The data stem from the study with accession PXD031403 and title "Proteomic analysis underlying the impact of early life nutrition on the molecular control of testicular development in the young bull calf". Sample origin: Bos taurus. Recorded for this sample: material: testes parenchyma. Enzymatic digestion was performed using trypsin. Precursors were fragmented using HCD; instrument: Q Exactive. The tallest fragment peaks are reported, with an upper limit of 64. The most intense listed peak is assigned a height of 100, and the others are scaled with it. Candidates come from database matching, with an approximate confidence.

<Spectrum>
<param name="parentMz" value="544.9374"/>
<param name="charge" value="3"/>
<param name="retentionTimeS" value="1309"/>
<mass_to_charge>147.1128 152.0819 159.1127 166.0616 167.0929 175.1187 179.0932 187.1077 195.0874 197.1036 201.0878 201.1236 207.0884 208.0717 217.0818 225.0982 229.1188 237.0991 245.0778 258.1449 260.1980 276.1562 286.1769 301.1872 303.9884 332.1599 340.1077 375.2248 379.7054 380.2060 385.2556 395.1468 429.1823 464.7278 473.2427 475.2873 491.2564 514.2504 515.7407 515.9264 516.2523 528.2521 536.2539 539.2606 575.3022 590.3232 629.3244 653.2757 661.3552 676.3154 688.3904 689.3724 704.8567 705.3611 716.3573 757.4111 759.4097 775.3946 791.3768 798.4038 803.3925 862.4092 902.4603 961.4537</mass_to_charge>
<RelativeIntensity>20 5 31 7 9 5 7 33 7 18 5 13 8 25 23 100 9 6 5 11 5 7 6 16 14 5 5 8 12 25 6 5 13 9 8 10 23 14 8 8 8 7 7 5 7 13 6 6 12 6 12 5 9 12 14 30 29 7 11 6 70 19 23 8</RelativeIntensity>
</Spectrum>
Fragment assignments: 147.1128 y1; 197.1036 a2; 207.0884 b2-18; 225.0982 b2; 260.1980 y2; 475.2873 y4; 515.9264 y13^3+; 539.2606 precursor-17^3+; 661.3552 y6; 704.8567 y12^2+; 705.3611 y12^2+ isotope; 775.3946 y7; 961.4537 y9
Proposed sequence: SHYK[Carbamidomethyl]VGENADSQIK
How sure: 0.60